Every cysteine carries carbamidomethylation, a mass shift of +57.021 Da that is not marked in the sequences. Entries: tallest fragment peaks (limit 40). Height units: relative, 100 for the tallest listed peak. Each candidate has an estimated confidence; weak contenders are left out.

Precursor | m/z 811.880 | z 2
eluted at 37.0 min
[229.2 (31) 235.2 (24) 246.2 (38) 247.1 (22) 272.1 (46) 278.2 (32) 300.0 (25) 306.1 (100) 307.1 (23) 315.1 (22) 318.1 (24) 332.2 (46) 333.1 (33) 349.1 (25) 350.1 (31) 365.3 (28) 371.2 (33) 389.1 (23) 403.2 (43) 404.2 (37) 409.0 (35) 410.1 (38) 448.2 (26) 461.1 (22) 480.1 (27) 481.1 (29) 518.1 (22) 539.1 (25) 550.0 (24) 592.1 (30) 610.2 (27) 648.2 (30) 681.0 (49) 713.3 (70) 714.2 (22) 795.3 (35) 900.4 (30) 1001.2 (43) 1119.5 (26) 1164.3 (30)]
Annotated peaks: y_2 306.1, y_4 550.0, y_5 713.3, b_3 389.1, b_7 795.3, b_3-H2O 371.2, y_5 isotope 714.2
Sequences that fit: {"KLFAYTADYEDMR": "90%"}
Formula: C73H107N17O23S
Calculated mass: 1621.7446 Da
Intensity explained: 23%
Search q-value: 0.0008
Residues whose order the peaks leave open: K1-F3, A4-A7, E10-D11, M12-R13

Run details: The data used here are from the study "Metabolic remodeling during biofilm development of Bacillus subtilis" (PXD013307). The origin of the sample is Bacillus subtilis subsp. subtilis NCIB 3610 = ATCC 6051 = DSM 10. The sample: strain: NCIB 3610; material: pellicle biofilm cells; time: 32 h. The digest was prepared with trypsin. Fragment ions were generated by HCD. Fragments were measured at unit resolution, so match them within 0.5 m/z.